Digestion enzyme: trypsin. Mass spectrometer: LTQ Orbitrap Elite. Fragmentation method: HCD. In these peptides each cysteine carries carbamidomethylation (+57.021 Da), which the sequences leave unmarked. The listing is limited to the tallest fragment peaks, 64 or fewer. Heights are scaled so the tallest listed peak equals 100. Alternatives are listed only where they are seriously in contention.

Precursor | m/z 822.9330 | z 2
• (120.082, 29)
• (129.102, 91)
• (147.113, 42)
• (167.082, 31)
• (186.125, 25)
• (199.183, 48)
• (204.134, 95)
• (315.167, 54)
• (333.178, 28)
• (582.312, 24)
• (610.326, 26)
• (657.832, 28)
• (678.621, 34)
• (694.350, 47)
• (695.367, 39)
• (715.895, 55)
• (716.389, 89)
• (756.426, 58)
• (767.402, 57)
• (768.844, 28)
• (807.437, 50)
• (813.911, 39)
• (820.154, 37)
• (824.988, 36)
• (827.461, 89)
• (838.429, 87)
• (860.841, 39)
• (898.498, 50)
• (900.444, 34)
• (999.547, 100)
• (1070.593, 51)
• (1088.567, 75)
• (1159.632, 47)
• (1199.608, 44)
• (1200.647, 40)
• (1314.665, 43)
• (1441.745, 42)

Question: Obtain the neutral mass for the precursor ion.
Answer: With 1.00728 as the proton mass, (m/z − 1.00728) × 2 = 1643.851 Da.

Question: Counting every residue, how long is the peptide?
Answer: The peptide is 16 residues long.

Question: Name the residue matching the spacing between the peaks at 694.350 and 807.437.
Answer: gap=113.087; residue=leucine or isoleucine (L/I); residue mass=113.084

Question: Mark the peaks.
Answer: 129.102 y1-H2O, 147.113 y1, 186.125 y2-H2O, 204.134 y2, 315.167 y3-H2O, 333.178 y3, 694.350 b7, 715.895 y14^2+, 767.402 y7, 807.437 b8, 838.429 y8, 1088.567 y10, 1159.632 y11, 1199.608 b12, 1441.745 b14

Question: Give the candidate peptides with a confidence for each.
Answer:
#1 VDIGTAHIAGYTLEGK (prob. 99%)